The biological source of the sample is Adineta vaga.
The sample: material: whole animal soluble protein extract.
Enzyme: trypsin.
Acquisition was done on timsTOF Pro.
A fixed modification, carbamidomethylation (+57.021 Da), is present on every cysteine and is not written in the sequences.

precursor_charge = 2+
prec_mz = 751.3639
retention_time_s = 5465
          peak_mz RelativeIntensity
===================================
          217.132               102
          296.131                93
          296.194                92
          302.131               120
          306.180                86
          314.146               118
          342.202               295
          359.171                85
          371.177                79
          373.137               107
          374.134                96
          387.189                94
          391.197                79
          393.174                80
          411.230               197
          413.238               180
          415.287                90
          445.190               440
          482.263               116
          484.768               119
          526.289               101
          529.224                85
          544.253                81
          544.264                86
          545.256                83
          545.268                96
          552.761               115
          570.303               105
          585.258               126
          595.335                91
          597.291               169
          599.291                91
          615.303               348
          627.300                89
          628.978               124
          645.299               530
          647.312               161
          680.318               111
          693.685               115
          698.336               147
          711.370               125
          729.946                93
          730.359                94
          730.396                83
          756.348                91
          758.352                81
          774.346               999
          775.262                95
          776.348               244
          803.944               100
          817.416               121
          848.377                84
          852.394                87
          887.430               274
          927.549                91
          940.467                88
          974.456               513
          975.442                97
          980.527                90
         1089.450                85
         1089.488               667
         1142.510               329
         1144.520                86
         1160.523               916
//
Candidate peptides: {"DLIADSIETVMSAH": "99%"}
Chemical formula: C63H104N16O24S; Calculated monoisotopic mass: 1500.7130 Da; Precursor mass error: +0.2 ppm; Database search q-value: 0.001; From protein: dihydroxy-acid dehydratase (IlvD, A0A4Y5R903); Location: 103-116; Precursor neutral mass: 1500.713 Da; Specificity: one end was not made by the enzyme; Residues whose order the peaks leave open: D1-I3, S12-H14
Marked peaks:
  314.146 y3+
  445.190 y4+
  544.253 y5+
  645.299 y6+
  774.346 y7+
  887.430 y8+
  974.456 y9+
  1089.488 y10+
  545.256 y10++
  1160.523 y11+
  342.202 b3+
  413.238 b4+
  615.303 b6+
  296.131 y3-H2O+
  627.300 y6-H2O+
  1142.510 y11-H2O+
  597.291 b6-H2O+
  940.467 b9-H2O+
  387.189 internal IADS